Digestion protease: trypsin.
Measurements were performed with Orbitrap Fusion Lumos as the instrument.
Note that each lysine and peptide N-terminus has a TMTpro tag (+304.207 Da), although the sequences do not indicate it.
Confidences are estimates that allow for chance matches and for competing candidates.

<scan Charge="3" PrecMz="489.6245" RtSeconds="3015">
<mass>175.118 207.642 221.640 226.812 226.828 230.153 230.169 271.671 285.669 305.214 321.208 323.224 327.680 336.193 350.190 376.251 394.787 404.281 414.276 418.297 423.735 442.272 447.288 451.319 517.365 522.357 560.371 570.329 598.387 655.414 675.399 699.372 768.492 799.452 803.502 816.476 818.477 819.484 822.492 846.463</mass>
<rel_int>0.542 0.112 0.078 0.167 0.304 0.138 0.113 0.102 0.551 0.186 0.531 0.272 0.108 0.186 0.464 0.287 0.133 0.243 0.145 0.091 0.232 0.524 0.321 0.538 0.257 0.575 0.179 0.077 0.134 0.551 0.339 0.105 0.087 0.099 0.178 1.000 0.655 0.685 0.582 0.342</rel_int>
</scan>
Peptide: HQELGFK
Conf.: 99%
Modified residues: only the fixed ones | Molecular formula: C55[13C]14H109N13[15N]4O17 | Mass error: -1.5 ppm | Share of listed intensity explained: 28% | Cleavages seen: 6 of 6 | Order not fixed by the main ion series: none
What each peak is: b1++ = 221.640, b2++ = 285.669, intact tag = 305.214, b3++ = 350.190, a1 = 414.276, b1 = 442.272, y1 = 451.319, b2 = 570.329, y2 = 598.387, y3 = 655.414, b3 = 699.372, y4 = 768.492